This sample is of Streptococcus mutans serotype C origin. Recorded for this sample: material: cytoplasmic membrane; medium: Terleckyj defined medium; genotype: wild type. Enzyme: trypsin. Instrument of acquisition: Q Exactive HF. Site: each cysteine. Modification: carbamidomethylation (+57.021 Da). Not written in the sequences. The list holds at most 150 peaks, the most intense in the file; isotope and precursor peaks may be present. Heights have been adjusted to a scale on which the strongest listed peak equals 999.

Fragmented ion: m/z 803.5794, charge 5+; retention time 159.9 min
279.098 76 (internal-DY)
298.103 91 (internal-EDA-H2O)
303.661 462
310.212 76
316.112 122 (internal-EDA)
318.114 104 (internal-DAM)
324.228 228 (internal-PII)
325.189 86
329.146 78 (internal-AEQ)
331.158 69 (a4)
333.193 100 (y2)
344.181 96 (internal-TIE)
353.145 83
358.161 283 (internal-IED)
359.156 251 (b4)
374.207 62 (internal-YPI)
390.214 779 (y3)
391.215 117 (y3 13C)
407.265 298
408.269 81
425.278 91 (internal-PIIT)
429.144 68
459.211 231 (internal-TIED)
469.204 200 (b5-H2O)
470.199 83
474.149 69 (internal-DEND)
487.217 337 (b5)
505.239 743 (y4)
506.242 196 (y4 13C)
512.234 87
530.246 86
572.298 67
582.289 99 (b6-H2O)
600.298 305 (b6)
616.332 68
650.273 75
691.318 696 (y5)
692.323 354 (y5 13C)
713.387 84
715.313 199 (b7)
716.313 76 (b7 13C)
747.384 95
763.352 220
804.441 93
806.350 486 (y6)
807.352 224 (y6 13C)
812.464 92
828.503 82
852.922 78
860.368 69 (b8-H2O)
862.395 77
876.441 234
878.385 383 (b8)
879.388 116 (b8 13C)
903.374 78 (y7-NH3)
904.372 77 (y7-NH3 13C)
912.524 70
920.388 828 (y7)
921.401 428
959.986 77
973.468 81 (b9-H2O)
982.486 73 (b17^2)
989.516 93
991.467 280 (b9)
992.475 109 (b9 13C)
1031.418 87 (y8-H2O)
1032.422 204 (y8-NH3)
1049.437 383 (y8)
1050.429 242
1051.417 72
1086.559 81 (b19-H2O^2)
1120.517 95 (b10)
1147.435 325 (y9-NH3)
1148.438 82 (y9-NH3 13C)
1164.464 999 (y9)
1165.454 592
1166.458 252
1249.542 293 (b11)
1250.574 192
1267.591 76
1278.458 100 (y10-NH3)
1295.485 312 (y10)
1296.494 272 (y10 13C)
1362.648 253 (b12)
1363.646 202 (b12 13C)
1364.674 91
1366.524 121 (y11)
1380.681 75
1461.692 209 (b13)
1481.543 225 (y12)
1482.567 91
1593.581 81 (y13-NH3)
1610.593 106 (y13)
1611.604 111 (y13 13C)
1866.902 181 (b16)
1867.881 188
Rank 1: SAAEQIDYIEELVNKYPIITIEDAMDENDWDGWK
P(correct): 99%
Formula: C179H265N41O62S
Theoretical neutral mass: 4012.8564 Da
Bonds covered: 24 of 33
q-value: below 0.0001
Protein match: Enolase (eno, Q8DTS9)
Position in protein: 268-301
Observed mass: 4012.861 Da